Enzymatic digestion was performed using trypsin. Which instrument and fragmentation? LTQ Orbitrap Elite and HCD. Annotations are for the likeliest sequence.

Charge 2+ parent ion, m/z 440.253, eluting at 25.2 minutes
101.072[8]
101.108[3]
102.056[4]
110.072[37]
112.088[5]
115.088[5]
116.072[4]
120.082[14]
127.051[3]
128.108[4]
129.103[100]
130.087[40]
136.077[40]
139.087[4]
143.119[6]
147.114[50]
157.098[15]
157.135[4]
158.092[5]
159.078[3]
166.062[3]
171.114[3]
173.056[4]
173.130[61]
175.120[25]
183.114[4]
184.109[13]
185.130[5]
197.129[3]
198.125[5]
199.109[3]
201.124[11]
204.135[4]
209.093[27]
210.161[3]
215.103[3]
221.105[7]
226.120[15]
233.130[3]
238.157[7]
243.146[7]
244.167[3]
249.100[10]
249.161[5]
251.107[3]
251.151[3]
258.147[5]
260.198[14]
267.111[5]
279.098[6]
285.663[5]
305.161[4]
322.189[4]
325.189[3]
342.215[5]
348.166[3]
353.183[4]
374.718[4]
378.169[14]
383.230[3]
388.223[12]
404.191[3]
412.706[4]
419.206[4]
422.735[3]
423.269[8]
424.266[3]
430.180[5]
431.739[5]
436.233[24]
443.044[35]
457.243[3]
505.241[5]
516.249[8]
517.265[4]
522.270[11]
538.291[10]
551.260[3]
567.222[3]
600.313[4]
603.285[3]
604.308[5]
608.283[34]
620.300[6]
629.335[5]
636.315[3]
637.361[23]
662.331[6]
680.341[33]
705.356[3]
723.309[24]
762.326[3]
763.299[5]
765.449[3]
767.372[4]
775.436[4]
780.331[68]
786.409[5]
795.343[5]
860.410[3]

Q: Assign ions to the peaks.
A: y1 (147.114); y2 (260.198); y4 (538.291); y5 (637.361); y6 (765.449); y6++ (383.230); b2 (243.146); b3 (342.215); b4 (457.243); b5 (620.300); y1-H2O (129.103); y1-NH3 (130.087); y6-NH3++ (374.718); b2-NH3 (226.120); b3-NH3 (325.189); b5-NH3 (603.285); p-NH3++ (431.739); internal VDY (378.169); K immonium (101.108); Y immonium (136.077)

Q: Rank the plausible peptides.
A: NKVDYLK
Assignment confidence: 99%
Further peaks fit a co-eluting peptide: VGDGDNFR (2+, m/z 440.20): b2 (157.098); y1 (175.120); y2 (322.189); y3 (436.233); y4 (551.260); y5 (608.283); y6 (723.309); y7 (780.331)